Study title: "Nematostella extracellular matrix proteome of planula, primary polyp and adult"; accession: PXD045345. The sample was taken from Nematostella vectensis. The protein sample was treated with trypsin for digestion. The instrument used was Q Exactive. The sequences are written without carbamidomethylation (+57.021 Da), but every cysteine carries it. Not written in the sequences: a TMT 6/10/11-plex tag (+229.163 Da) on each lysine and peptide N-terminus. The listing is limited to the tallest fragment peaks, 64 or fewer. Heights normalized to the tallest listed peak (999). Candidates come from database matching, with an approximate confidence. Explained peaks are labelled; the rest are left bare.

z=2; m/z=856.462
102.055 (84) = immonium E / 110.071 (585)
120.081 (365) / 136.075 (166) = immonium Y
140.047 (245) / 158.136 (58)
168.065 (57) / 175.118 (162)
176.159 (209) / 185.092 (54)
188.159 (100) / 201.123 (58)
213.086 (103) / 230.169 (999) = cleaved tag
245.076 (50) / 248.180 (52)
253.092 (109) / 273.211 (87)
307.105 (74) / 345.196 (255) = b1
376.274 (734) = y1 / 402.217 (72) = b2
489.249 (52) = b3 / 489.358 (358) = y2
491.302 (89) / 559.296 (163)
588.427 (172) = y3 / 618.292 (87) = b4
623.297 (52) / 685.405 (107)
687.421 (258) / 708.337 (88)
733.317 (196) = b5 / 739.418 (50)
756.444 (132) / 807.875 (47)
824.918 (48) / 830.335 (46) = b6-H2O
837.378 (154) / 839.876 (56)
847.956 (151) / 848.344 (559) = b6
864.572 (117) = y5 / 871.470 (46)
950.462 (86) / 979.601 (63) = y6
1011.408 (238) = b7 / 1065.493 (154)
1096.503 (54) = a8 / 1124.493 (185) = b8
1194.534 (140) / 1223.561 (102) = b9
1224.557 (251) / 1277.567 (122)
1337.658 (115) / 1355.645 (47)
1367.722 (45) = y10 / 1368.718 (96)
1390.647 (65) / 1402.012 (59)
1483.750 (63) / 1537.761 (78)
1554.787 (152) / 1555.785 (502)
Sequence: DGSEDDYIVLK
Estimated probability: 99%
Also possible: nothing close
Modified residues: only the fixed ones; Elemental formula: C70[13C]8H124N14[15N]2O26; Bonds covered: 10 of 10; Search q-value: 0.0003; Source protein: Dolichyl-diphosphooligosaccharide--protein glycosyltransferase subunit 2 (NEMVEDRAFT_v1g245416, A7SI16); Location: 325-335; Organism: Nematostella vectensis; Observed mass: 1710.909 Da